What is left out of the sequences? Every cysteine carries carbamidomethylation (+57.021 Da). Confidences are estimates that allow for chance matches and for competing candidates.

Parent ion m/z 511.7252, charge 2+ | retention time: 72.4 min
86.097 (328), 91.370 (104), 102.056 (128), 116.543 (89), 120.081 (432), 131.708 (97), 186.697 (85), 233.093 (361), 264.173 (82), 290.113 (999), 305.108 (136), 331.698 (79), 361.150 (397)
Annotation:
b2	233.093
b3	290.113
b4	361.150
imm(L/I)	86.097
imm(E)	102.056
imm(F)	120.081
Proposed peptide: (fo)-GFGALGGDTEA
Probability correct: 0.40
Also possible: nothing close
Precursor neutral mass: 1021.436 Da

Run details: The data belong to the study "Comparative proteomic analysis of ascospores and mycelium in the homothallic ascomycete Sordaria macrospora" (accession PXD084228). The sample comes from Sordaria macrospora. Proteins were proteolysed with trypsin. The measurements used Q Exactive HF as the mass spectrometer and HCD for fragmentation.